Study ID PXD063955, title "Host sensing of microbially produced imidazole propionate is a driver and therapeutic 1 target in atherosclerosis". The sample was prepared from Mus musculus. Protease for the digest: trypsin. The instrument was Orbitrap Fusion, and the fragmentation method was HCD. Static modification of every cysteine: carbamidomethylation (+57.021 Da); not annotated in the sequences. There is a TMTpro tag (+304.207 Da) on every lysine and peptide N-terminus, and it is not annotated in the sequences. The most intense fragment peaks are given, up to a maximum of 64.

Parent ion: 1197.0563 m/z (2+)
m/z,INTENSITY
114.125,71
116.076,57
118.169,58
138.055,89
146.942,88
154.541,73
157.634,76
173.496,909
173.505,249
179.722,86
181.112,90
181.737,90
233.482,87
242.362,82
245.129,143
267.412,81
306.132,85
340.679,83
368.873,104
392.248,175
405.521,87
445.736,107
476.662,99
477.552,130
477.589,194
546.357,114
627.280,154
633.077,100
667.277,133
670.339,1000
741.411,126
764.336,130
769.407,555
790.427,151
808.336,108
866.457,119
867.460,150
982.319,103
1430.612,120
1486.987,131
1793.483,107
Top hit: SYDVPPPPMEPDHPFYSN, strong
PTMs: only the fixed ones
Theoretical neutral mass: 2392.1006 Da
Intensity explained: 38%
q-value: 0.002
Protein: Phosphoglycerate mutase 1 (Pgam1, Q9DBJ1)
Residues: 118-135
Protein's organism: Mus musculus
Residues the ladder does not order: Y2-D3, P8-D12, P14-N18
Peak assignments: 627.280 -> y5, 764.336 -> y6, 667.277 -> y11++, 1430.612 -> y12, 392.248 -> b1, 670.339 -> b3, 769.407 -> b4, 866.457 -> b5, 741.411 -> a4